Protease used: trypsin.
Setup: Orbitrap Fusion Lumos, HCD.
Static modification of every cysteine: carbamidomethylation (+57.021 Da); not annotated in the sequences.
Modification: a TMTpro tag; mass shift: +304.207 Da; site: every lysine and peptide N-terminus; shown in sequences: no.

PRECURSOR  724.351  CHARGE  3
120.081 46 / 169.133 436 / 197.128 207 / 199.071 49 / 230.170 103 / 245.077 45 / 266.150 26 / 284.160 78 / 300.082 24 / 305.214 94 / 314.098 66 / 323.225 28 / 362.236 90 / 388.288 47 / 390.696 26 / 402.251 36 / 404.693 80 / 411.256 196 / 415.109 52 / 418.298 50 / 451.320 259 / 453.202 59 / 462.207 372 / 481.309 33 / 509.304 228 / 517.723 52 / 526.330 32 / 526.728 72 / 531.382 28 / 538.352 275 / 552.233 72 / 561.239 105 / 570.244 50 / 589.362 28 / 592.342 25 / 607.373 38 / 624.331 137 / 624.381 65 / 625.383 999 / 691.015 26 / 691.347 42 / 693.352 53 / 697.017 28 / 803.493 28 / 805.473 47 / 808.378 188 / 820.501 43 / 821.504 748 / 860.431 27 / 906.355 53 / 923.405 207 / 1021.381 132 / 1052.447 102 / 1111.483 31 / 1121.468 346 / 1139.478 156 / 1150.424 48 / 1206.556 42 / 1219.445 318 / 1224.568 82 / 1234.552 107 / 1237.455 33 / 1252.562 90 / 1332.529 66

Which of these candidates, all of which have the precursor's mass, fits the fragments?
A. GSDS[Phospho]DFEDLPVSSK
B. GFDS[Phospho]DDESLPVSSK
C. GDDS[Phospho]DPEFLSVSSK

B.

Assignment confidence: firm
Ion assignments: 451.320 [y1]; 538.352 [y2]; 625.383 [y3]; 821.504 [y5]; 411.256 [y5^2]; 362.236 [b1]; 509.304 [b2]; 624.331 [b3]; 906.355 [b5]; 1021.381 [b6]; 1150.424 [b7]; 1237.455 [b8]; 607.373 [y3-H2O]; 803.493 [y5-H2O]; 402.251 [y5-H2O^2]; 693.352 [b4-H3PO4]; 808.378 [b5-H3PO4]; 923.405 [b6-H3PO4]; 1052.447 [b7-H3PO4]; 1139.478 [b8-H3PO4]; 1219.445 [b8-H2O]; 1252.562 [b9-H3PO4]; 1332.529 [b9-H2O]; 481.309 [a2]; 169.133 [int(PV-CO)]; 197.128 [int(PV)]; 245.077 [int(DE)]; 266.150 [int(PVS-H2O)]; 284.160 [int(PVS)]; 120.081 [F immonium]; 305.214 [cleaved tag]